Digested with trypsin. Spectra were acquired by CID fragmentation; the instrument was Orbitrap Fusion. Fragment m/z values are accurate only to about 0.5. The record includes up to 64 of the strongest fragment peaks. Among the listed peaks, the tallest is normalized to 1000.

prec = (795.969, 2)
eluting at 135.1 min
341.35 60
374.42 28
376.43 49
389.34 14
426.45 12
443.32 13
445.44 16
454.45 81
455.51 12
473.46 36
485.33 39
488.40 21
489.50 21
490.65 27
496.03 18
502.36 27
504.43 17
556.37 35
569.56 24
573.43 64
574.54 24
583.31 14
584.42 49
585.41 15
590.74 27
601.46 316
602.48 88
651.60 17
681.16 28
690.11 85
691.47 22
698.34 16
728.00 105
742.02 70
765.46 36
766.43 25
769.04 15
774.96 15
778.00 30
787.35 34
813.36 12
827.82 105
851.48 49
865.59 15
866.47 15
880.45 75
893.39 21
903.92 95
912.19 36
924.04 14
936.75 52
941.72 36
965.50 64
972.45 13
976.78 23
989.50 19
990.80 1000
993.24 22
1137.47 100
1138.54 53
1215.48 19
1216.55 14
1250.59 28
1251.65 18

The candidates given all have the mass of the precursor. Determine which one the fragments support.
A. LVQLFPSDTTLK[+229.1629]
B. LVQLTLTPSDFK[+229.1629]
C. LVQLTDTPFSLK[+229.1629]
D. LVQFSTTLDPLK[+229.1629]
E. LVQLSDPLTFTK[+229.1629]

A fits best. b and y ions that find a matching peak: 16 for A, 10 for B, 9 for C, 7 for D and 9 for E.

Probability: 99%
Matched peaks:
341.35,b3+
376.43,y1+
454.45,b4+
455.51,b4+ 13C
489.50,y2+
569.56,y8++
584.42,b5-NH3+
585.41,b5-NH3+ 13C
601.46,b5+
602.48,b5+ 13C
690.11,y10++
691.47,y4+
990.80,y7+